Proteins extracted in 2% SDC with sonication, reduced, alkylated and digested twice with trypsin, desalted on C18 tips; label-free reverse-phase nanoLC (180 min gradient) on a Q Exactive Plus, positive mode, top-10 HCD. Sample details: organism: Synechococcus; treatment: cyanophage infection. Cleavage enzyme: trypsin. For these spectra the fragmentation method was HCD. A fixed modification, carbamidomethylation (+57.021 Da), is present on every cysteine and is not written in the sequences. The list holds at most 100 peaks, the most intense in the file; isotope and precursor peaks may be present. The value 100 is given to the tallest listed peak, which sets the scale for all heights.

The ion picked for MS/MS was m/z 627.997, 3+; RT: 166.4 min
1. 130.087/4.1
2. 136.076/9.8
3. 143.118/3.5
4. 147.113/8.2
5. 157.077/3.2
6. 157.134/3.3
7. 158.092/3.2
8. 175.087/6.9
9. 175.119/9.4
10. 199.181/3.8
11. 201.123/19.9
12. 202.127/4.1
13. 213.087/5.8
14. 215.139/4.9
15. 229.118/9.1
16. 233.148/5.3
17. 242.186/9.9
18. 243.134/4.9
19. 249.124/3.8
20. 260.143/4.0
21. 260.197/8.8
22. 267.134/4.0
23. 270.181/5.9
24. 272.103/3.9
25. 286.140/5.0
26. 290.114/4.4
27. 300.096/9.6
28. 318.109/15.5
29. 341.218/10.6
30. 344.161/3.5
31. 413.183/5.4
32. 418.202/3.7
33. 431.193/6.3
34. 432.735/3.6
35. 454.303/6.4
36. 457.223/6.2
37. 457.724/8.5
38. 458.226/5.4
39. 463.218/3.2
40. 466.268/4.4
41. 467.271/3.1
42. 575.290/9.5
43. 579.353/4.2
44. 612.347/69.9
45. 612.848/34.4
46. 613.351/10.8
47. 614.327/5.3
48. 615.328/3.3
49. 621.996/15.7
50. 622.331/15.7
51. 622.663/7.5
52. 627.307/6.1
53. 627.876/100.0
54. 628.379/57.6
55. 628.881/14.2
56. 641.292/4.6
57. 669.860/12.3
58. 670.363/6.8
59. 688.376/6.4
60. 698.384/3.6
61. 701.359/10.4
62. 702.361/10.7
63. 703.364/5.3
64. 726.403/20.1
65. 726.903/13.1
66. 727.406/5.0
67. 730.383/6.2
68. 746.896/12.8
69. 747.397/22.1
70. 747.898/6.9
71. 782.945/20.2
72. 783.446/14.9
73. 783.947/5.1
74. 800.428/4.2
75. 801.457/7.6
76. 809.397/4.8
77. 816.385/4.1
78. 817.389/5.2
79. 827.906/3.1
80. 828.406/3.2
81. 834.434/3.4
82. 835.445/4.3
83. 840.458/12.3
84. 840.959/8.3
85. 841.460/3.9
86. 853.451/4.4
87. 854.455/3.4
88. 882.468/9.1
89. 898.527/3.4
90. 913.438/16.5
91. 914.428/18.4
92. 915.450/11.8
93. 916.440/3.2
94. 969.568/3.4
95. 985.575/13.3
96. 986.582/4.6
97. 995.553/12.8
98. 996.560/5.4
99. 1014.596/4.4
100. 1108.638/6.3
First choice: W(+15.99)DIIDPARVPEIASQR [very likely, 90%]
Modifications: oxidation on W1; Theoretical neutral mass: 1880.9745 Da; Cleavages seen: 8 of 15; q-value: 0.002; Residues the ladder does not order: P6-V9, P10-A13, S14-Q15
Fragment matches: 612.347 y(11)^2+; 612.848 y(11)^2+ iso1; 747.397 b(13)^2+ iso1; 782.945 y(14)^2+; 726.403 y(13)^2+; 621.996 precursor-H2O^3+; 622.331 precursor-H2O^3+ iso1; 318.109 b(2); 783.446 y(14)^2+ iso1; 726.903 y(13)^2+ iso1; 746.896 b(13)^2+; 840.458 y(15)^2+; 669.860 y(12)^2+; 613.351 y(11)^2+ iso2; 300.096 b(2)-H2O; 175.119 y(1); 882.468 y(8)-NH3; 840.959 y(15)^2+ iso1; 622.663 precursor-H2O^3+ iso2; 747.898 b(13)^2+ iso2; 175.087 a(1); 670.363 y(12)^2+ iso1; 431.193 b(3); 413.183 b(3)-H2O; 783.947 y(14)^2+ iso2; 727.406 y(13)^2+ iso2; 641.292 b(5)-H2O; 290.114 a(2); 800.428 y(7); 841.460 y(15)^2+ iso2; 158.092 y(1)-NH3